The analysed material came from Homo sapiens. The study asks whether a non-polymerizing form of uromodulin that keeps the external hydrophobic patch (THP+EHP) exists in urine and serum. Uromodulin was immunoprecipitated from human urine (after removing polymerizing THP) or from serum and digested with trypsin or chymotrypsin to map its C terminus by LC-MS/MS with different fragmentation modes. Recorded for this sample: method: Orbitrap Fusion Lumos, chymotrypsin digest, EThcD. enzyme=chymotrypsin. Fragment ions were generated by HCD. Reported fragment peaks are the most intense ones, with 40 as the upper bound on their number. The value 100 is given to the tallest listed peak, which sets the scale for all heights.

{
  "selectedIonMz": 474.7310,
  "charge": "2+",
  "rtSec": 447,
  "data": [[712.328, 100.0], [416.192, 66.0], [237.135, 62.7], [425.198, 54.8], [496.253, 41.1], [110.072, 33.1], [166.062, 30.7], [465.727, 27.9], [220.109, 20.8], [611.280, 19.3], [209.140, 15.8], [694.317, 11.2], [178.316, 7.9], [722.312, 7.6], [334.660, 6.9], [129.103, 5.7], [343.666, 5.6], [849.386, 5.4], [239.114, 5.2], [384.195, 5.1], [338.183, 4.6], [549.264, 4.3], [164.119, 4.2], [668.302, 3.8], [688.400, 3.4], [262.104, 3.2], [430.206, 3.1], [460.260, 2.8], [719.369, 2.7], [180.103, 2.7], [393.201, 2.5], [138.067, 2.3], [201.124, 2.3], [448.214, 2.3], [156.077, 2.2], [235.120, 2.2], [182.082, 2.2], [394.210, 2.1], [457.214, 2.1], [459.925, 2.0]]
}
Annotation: y1 (182.08), y5 (611.28), y6 (712.33), y7 (849.39), y7^2+ (425.20), b2 (237.14), b3 (338.18), b7^2+ (384.20), y6-H2O (694.32), y7-H2O^2+ (416.19), a2 (209.14), prec-H2O^2+ (465.73), internal HT (239.11), internal GERS (430.21), immonium H (110.07)
Candidates, best first:
1. VHTGERSY - fair, 75%
2. another sequence or form - speculative, 25%
Precursor neutral mass: 947.447 Da